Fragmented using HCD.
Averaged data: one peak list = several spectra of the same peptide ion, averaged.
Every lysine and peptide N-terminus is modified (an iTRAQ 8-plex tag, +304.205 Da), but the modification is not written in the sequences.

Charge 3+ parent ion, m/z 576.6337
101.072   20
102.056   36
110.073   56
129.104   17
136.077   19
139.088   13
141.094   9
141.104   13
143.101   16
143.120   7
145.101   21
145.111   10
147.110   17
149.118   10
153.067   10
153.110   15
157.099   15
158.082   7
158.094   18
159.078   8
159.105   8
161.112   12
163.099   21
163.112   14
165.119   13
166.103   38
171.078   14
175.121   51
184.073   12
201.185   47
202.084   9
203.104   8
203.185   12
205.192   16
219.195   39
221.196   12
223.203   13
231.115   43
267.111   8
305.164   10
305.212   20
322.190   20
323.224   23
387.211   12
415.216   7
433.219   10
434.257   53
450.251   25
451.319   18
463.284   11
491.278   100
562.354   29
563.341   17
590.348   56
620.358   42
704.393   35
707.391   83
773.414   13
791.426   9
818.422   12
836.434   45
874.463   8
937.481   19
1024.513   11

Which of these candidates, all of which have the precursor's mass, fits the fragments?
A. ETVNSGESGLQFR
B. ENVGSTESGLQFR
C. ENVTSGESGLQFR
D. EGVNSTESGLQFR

Answer D: EGVNSTESGLQFR. Counting the matched b and y ions gives 8 for A, 12 for B, 8 for C and 14 for D.

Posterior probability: 99%
Peak annotations:
491.278: b2
707.391: y6
590.348: b3
434.257: b1
175.121: y1
836.434: y7
620.358: y5
102.056: imm. E
704.393: b4
562.354: a3
450.251: y3
322.190: y2
305.212: tag ion
101.072: imm. Q
937.481: y8
158.094: y1-17
563.341: y4
129.104: internal-GV-28
157.099: internal-GV
773.414: b5-18
818.422: y7-18
184.073: internal-NS-18
463.284: a2
1024.513: y9
305.164: y2-17
433.219: y3-17
202.084: internal-NS
791.426: b5
874.463: b6-18